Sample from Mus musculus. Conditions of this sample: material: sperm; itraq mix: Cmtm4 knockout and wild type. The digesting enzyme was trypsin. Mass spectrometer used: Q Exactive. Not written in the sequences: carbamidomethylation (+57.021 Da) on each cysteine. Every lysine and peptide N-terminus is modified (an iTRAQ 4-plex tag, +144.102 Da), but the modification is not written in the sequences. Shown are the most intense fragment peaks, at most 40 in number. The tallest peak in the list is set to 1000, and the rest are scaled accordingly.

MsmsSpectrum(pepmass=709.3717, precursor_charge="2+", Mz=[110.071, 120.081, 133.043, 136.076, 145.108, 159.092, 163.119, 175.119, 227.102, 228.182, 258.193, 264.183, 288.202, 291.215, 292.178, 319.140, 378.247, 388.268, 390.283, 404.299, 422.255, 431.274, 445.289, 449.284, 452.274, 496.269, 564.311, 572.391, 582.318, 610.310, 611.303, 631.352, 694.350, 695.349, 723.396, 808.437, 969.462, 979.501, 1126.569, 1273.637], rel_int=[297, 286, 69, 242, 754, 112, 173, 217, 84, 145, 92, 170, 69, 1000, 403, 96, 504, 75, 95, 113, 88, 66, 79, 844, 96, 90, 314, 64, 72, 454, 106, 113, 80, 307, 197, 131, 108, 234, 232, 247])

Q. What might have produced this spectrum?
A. FFGNLMDASK
Assignment confidence: firm, 99%

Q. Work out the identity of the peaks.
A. imm F (120.08); cleaved tag (145.11); a1 (264.18); y1 (291.22); b1 (292.18); FGN internal (319.14); y2 (378.25); y3-H2O (431.27); y3 (449.28); b3 (496.27); y4 (564.31); a4 (582.32); b4 (610.31); y5 (695.35); b5 (723.40); y6 (808.44); b7 (969.46); y8 (979.50); y9 (1126.57)

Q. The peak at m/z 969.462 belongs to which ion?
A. Peak m/z 969.462 -> b7: the first 7 residues (FFGNLMD), charge 1+.